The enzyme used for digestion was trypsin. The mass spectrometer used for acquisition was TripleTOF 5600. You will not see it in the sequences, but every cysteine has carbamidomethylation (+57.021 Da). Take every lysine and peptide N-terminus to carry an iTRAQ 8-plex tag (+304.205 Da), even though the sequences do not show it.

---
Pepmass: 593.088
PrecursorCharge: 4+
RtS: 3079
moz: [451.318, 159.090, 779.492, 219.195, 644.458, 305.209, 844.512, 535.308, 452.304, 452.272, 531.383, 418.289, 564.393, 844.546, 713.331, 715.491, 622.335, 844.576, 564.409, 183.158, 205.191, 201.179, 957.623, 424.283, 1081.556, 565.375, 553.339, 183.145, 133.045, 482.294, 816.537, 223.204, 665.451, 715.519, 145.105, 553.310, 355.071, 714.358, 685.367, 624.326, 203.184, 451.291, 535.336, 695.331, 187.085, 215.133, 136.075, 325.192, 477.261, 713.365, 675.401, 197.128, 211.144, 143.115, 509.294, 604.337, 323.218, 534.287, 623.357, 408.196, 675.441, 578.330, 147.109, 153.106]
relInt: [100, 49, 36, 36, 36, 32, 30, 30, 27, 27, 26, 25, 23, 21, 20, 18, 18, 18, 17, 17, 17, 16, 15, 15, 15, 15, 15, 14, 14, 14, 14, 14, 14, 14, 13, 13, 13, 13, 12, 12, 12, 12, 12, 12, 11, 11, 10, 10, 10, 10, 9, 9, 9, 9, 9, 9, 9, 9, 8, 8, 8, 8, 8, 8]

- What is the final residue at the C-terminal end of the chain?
  The residue is lysine (K).

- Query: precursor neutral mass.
  2368.323 Da, the result of (m/z minus 1.00728) times 4.

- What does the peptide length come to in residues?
  Its length is 15 residues.

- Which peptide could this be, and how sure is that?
  FTCPLTGIWPINTLK
Confidence in the match: high, 99%

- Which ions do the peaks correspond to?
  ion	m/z
y1	451.318
Imm-W	159.090
y4	779.492
b2-H2O	535.308
b1	452.272
y2	564.409
a1	424.283
b7	1081.556
b2	553.339
internal PLTGI	482.294
y3	665.451
a3	685.367
b3	713.365

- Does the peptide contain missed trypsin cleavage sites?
  There are none.

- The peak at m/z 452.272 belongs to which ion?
  The signal at m/z 452.272 is annotated b1: the first residue (F), charge 1+.